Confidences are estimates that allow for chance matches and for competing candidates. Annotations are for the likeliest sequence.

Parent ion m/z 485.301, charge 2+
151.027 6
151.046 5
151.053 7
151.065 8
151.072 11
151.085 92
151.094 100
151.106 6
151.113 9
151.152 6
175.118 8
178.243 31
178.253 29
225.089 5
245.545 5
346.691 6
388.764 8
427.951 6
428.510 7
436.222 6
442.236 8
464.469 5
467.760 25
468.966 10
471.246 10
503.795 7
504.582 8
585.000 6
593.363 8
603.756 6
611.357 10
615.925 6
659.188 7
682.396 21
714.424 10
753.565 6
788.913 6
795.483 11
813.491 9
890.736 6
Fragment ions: 175.118 y1; 611.357 b6; 682.396 b7; 714.424 y7; 795.483 b8; 813.491 y8
Interpretation: RVGQAVALR
Probability correct: 0.90
Modifications: none
Theoretical neutral mass: 968.5879 Da
Cleavages seen: 5 of 8
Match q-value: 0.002
Measured neutral mass: 968.587 Da

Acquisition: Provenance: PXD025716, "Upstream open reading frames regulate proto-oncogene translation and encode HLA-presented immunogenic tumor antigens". The sample was prepared from Homo sapiens. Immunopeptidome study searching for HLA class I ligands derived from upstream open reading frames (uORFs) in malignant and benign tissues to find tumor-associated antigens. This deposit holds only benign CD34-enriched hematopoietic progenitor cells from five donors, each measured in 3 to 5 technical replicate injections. Sample details: material: CD34-enriched hematopoietic progenitor cells from mobilized blood; clinical group: benign (no hematological malignancy); extract: HLA class I peptides (W6/32 immunoaffinity); method: nano-LC-MS/MS, Orbitrap Fusion Lumos, CID, positive. The workflow contained no protease digestion step. Fragmentation by CID.